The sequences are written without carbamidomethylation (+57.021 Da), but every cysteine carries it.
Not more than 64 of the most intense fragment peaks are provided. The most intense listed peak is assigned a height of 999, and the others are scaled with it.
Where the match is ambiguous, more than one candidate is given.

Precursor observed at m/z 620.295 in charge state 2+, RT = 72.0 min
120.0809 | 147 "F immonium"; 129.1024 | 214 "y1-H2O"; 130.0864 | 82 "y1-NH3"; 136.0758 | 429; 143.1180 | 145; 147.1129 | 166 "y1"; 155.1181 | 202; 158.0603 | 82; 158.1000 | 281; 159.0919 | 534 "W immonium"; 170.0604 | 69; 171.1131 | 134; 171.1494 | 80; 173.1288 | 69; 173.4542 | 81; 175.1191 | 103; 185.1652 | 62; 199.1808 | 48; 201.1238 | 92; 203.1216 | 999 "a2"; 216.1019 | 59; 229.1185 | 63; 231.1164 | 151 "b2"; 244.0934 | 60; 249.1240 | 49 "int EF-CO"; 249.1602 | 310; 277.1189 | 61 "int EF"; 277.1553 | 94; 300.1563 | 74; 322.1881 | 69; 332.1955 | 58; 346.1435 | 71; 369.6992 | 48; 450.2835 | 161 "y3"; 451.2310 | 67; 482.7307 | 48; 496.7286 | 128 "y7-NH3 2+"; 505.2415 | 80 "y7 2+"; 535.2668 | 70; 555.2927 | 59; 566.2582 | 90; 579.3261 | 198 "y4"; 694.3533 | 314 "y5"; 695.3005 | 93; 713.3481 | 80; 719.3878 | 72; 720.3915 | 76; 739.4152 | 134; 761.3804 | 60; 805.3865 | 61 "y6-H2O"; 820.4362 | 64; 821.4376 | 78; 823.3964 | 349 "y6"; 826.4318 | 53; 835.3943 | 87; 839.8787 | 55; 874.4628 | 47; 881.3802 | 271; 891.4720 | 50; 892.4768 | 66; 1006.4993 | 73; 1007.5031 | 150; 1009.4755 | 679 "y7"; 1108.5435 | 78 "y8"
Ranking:
#1 MVWEDEFRK (99%)
Modifications: none | Chemical formula: C56H82N14O16S | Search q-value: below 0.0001 | Protein match: Exodeoxyribonuclease III (xth, D5RE30) | Position in protein: 120-128 | Taxon: Fusobacterium nucleatum | Observed mass: 1238.575 Da

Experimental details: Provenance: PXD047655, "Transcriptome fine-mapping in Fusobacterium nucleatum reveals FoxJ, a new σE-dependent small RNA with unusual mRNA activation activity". The biological source of the sample is Fusobacterium nucleatum subsp. nucleatum ATCC 23726. The sample: strain: ATCC 23726; material: cells; genome: NZ_CP028109.1. Proteolysis was carried out with trypsin. Instrument used: Orbitrap Fusion. Fragmentation used: HCD.